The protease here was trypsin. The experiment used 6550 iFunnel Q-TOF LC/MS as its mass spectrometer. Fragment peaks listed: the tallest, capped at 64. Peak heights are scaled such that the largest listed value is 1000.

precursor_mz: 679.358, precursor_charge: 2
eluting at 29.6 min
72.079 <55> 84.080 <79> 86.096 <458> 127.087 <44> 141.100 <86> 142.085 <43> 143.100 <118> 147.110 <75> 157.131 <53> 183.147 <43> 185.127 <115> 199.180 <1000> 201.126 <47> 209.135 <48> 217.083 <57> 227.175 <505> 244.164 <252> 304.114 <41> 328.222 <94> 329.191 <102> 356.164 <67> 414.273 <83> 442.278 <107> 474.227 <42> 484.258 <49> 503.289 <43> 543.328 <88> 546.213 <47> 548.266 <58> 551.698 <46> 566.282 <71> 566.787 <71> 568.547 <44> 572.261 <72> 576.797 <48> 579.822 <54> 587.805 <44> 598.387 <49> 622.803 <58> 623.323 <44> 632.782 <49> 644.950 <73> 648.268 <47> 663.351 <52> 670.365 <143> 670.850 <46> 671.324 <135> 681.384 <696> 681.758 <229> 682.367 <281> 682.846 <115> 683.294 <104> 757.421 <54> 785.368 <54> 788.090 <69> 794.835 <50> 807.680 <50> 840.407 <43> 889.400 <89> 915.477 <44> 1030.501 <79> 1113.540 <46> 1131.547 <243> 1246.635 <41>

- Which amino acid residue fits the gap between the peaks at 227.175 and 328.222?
  The gap amounts to 101.047; the matching residue is threonine (T) at residue mass 101.048.

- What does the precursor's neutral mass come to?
  1356.701 Da; that is (m/z − 1.00728) times 2.

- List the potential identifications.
  LITDSDDLAGLPK
Confidence in the match: almost certain

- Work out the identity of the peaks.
  84.080 [Imm-K-NH3]; 86.096 [Imm-L/I]; 157.131 [int. LA-CO]; 185.127 [int. LA]; 199.180 [a2]; 217.083 [int. TD]; 227.175 [b2]; 244.164 [y2]; 304.114 [int. TDS]; 328.222 [b3]; 414.273 [y4]; 566.282 [y11++]; 566.787 [y11++ isotope]; 598.387 [y6]; 670.365 [parent-H2O++]; 670.850 [parent-NH3++]; 915.477 [y9]; 1030.501 [y10]; 1113.540 [y11-H2O]; 1131.547 [y11]